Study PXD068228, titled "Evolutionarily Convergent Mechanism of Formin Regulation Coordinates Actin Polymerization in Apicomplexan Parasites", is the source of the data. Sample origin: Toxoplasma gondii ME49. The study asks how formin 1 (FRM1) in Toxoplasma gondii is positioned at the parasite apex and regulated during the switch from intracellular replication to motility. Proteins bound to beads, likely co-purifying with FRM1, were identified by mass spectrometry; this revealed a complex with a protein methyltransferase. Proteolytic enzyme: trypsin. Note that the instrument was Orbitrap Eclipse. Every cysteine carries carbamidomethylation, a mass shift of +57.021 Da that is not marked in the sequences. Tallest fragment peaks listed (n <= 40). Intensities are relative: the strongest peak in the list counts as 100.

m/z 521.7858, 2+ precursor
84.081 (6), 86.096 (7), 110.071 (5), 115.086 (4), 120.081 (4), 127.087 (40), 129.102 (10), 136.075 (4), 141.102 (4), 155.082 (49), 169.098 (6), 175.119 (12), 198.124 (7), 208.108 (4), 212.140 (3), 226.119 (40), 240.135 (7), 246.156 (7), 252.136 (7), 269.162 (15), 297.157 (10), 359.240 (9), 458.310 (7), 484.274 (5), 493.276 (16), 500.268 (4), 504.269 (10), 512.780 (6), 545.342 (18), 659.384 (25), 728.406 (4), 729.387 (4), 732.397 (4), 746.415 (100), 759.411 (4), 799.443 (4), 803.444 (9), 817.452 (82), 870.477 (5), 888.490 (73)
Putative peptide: GPAASNSVLAR - 0.99
PTMs: none | Chemical formula: C43H75N15O15 | Calculated mass: 1041.5567 Da | Error: +0.3 ppm | Bond coverage: 10 of 10 | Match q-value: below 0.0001 | Species: Toxoplasma gondii | Measured neutral mass: 1041.557 Da
Fragment annotation: 86.096 [L/I immonium] | 127.087 [a2] | 141.102 [PA-CO internal] | 155.082 [b2] | 169.098 [PA internal] | 175.119 [y1] | 198.124 [a3] | 208.108 [b3-H2O] | 226.119 [b3] | 240.135 [PAA internal] | 246.156 [y2] | 269.162 [a4] | 297.157 [b4] | 359.240 [y3] | 458.310 [y4] | 484.274 [y10-H2O 2+] | 493.276 [y10 2+] | 512.780 [precursor-H2O 2+] | 545.342 [y5] | 659.384 [y6] | 728.406 [y7-H2O] | 729.387 [y7-NH3] | 746.415 [y7] | 799.443 [y8-H2O] | 817.452 [y8] | 870.477 [y9-H2O] | 888.490 [y9]